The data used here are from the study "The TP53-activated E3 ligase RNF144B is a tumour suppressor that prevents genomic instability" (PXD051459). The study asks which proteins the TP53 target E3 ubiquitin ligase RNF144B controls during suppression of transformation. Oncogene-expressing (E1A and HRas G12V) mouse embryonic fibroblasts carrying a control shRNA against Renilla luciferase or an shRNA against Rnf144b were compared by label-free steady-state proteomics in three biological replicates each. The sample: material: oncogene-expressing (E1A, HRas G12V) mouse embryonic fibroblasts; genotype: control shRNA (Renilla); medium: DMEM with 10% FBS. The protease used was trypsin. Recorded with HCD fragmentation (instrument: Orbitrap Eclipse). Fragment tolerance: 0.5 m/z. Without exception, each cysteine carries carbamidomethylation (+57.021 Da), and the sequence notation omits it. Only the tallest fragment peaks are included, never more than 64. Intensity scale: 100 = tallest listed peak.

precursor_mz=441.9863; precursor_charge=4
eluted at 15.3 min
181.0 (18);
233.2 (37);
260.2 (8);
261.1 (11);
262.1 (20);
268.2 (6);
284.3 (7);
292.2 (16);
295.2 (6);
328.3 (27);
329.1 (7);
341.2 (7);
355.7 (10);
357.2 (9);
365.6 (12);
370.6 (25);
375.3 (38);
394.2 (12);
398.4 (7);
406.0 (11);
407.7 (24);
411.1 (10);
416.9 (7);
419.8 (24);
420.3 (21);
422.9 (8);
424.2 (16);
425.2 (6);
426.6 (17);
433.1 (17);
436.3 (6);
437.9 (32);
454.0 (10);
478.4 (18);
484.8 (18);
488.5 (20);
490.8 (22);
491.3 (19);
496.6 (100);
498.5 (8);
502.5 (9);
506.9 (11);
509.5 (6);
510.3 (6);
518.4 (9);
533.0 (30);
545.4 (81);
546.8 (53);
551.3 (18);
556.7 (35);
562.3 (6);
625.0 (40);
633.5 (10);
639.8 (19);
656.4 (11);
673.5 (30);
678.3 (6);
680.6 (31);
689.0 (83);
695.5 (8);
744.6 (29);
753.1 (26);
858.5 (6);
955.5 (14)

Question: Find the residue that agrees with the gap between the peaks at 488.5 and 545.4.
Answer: They sit 56.9 apart, and that matches glycine (G) (residue mass 57.0).

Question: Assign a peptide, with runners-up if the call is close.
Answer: {"PYQQGRPQHQGILSR": "99%"}

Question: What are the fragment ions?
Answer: 233.2 (a(2)) | 261.1 (b(2)) | 262.1 (y(2)) | 357.2 (y(3)-18) | 375.3 (y(3)) | 406.0 (y(7)^2) | 416.9 (y(11)^3) | 437.9 (parent-18^4) | 478.4 (b(8)^2) | 488.5 (y(4)) | 509.5 (y(9)-18^2) | 518.4 (y(9)^2) | 545.4 (y(5)) | 546.8 (b(9)^2) | 556.7 (y(14)^3) | 625.0 (y(11)^2) | 656.4 (y(6)-17) | 673.5 (y(6)) | 689.0 (y(12)^2) | 753.1 (y(13)^2) | 955.5 (b(8))

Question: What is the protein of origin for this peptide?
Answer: Nuclear pore complex protein Nup153 (Nup153, E9Q3G8), residues 29 to 43.

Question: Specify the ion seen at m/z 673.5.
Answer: What appears at m/z 673.5 is y(6), namely the last 6 residues (QGILSR), charge 1+.